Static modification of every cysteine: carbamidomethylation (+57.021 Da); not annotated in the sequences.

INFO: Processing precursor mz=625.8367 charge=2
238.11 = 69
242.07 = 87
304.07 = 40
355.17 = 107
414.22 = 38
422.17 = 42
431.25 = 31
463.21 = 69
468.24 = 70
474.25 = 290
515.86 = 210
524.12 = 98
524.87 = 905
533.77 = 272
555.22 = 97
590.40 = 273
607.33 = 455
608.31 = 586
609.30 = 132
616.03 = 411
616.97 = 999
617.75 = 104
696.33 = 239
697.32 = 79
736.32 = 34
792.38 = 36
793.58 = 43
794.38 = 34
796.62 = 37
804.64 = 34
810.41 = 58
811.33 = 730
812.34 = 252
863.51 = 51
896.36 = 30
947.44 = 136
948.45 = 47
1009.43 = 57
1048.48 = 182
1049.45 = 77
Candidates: {"AMTK[Label:13C(6)15N(2)]DNNLLGR[Label:13C(6)15N(4)]": 0.99}
Modifications: a heavy SILAC label on K4 and a heavy SILAC label on R11 | Elemental formula: C38[13C]12H89N11[15N]6O17S | Calculated mass: 1249.6568 Da | Precursor mass error: +1.7 ppm | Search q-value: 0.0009 | Neutral mass: 1249.659 Da
Peak labels: 242.07 is y2, 355.17 is y3, 468.24 is y4, 696.33 is y6, 811.33 is y7, 947.44 is y8, 474.25 is y8 2+, 1048.48 is y9, 524.87 is y9 2+, 590.40 is y10 2+, 304.07 is b3, 555.22 is b5, 896.36 is b8, 1009.43 is b9, 533.77 is b10 2+, 515.86 is y9-H2O 2+, 422.17 is b4-H2O, 616.97 is precursor-H2O 2+, 697.32 is y6 iso1, 812.34 is y7 iso1, 948.45 is y8 iso1

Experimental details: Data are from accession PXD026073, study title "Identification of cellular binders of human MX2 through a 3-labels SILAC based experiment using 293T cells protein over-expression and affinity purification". The origin of the sample is Homo sapiens. The sample: strain: 293T; material: cell lysate; extract: streptavidin affinity purification. Proteolysis was carried out with trypsin. The peptides were measured on LTQ Orbitrap Velos. Expect fragment mass errors of up to 0.5 m/z.